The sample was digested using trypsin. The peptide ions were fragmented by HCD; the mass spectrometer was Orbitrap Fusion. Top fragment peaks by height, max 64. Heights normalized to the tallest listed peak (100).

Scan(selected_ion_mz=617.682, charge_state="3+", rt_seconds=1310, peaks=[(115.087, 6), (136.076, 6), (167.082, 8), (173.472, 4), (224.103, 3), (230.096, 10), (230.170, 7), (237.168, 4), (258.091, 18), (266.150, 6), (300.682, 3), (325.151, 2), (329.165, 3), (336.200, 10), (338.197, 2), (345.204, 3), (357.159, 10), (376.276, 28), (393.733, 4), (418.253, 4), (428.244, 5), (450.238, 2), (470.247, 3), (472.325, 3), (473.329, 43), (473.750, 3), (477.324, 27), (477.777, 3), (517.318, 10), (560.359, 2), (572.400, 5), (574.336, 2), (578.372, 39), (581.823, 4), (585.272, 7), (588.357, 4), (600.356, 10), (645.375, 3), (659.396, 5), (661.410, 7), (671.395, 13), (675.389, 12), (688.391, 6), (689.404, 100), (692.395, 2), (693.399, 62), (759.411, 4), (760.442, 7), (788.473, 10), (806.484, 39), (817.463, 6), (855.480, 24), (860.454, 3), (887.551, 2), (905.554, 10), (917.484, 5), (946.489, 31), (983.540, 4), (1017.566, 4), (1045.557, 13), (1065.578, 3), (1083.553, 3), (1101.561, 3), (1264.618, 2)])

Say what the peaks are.
| m/z | ion |
|---|---|
| 376.28 | y1 +K[+229.1629] |
| 477.32 | y2 +T |
| 578.37 | y3 +T |
| 693.40 | y4 +D |
| 806.48 | y5 +L |
| 905.55 | y6 +V |
| 1065.58 | y7 +C[+57.0215] |
| 581.82 | y8++ +P |
| 418.25 | b2 +[+229.1629]-ST |
| 517.32 | b3 +V |
| 689.40 | b5 +TA |
| 946.49 | b7 +PC[+57.0215] |
| 1045.56 | b8 +V |
| 560.36 | y3-H2O |
| 675.39 | y4-H2O |
| 338.20 | y4-H2O++ |
| 788.47 | y5-H2O |
| 759.41 | y12-NH3++ |
| 600.36 | b4-H2O |
| 671.40 | b5-H2O |
| 661.41 | a5 |
| 1017.57 | a8 |
| 230.10 | PC[+57.0215]-CO internal |
| 258.09 | PC[+57.0215] internal |
| 357.16 | PC[+57.0215]V internal |
| 470.25 | PC[+57.0215]VL internal |
| 585.27 | PC[+57.0215]VLD internal |
| 230.17 | cleaved tag |

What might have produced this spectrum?
[+229.1629]-STVTAPC[+57.0215]VLDTTK[+229.1629] [99%]